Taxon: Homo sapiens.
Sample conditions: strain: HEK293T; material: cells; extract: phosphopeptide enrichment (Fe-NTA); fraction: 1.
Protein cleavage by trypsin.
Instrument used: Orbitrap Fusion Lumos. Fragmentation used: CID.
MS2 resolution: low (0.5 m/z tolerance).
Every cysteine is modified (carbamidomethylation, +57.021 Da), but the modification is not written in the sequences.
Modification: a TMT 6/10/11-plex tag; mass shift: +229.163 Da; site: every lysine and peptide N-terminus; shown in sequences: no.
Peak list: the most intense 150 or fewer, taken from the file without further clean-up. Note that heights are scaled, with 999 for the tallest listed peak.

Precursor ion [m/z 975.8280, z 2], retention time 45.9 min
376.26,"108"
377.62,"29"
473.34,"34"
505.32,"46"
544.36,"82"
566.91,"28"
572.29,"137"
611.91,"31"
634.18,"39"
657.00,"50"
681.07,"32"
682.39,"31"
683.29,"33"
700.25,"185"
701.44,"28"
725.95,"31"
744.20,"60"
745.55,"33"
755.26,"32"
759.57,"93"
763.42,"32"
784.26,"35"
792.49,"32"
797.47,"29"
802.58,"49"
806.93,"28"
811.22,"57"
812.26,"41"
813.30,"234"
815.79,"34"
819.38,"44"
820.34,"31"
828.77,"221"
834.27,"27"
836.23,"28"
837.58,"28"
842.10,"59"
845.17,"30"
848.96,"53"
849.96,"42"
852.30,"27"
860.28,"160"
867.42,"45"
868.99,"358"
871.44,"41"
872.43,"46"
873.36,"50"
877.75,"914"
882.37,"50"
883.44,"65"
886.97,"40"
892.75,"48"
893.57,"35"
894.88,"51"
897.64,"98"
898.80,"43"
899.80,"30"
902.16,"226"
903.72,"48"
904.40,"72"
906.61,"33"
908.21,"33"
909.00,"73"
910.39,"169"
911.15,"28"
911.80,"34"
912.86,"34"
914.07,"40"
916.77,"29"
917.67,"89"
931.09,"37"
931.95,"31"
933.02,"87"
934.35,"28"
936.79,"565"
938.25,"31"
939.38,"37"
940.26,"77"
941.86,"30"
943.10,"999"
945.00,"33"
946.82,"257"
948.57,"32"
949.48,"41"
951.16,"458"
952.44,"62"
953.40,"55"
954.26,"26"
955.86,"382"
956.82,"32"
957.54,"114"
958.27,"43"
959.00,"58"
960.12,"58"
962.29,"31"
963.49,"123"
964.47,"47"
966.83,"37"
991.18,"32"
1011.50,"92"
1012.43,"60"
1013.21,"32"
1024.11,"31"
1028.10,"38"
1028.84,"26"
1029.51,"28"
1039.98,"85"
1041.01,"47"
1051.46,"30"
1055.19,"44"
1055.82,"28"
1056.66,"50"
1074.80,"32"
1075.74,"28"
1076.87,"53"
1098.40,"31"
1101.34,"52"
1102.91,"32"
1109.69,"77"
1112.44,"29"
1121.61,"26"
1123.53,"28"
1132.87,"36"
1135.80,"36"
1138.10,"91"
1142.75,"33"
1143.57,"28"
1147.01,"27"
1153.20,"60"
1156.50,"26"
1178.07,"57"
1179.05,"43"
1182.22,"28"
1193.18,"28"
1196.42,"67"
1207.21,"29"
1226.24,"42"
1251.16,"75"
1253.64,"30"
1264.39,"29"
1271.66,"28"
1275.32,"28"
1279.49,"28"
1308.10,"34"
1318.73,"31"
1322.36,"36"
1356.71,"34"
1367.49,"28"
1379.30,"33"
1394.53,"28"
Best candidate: NDLQLS(ph)ESGS(ph)DS(ph)DD
Match confidence: favoured, 65%
Lower-ranked matches: NDLQLS(ph)ES(ph)GSDS(ph)DD (outside chance, 10%)
Labelled peaks under the best match: 842.10 [y7+]; 1138.10 [y9+]; 1251.16 [y10+]; 1379.30 [y11+]; 572.29 [b3+]; 700.25 [b4+]; 813.30 [b5+]; 1196.42 [b8+]; 657.00 [y6-H3PO4+]; 1039.98 [y9-H3PO4+]; 1153.20 [y10-H3PO4+]; 683.29 [b4-NH3+]; 882.37 [b6-H3PO4+]; 963.49 [b6-NH3+]; 1011.50 [b7-H3PO4+]; 1098.40 [b8-H3PO4+]; 544.36 [a3+]; 701.44 [b4+ isotope]; 964.47 [b6-NH3+ isotope]; 1012.43 [b7-H3PO4+ isotope]; 1041.01 [y9-H3PO4+ isotope]